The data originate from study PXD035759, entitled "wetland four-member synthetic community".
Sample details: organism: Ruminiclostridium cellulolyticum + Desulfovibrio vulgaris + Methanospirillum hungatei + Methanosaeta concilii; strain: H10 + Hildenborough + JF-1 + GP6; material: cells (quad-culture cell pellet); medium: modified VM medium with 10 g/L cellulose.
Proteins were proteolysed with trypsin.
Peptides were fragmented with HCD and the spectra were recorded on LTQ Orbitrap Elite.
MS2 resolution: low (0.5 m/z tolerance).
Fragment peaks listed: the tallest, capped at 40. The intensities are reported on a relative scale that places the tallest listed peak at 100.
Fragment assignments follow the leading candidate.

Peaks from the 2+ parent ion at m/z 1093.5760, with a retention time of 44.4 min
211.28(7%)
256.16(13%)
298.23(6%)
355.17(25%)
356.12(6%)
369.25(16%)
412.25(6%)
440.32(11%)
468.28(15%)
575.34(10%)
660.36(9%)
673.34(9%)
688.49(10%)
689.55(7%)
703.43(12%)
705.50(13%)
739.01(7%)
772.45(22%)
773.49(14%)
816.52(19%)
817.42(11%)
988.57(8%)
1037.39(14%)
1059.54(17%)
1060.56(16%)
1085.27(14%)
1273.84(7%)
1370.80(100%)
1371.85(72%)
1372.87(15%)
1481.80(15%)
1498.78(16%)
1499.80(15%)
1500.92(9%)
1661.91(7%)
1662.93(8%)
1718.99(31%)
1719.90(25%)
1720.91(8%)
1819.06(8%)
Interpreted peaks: 211.28: b2, 298.23: b3, 369.25: b4, 440.32: a5, 468.28: b5, 660.36: a7, 673.34: y6, 688.49: b7, 772.45: y7, 773.49: y7 iso1, 816.52: b8, 817.42: b8 iso1, 988.57: y9, 1037.39: y20++, 1059.54: y10, 1273.84: y12, 1370.80: y13, 1371.85: y13 iso1, 1481.80: y14-NH3, 1498.78: y14, 1499.80: y14 iso1, 1661.91: y15, 1662.93: y15 iso1, 1718.99: y16, 1719.90: y16 iso1
Candidate: IPSAVGYQPTLATDVGALQER - 0.99
Modified residues: none
Molecular formula: C96H156N26O32
Monoisotopic mass: 2185.1379 Da
Matched intensity: 74%
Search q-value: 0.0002
Protein: ATP synthase subunit beta (atpD, B8I579)
Protein positions: 265-285
Neutral mass: 2185.137 Da
Order taken from the database: T10-L11, T13-D14, G16-R21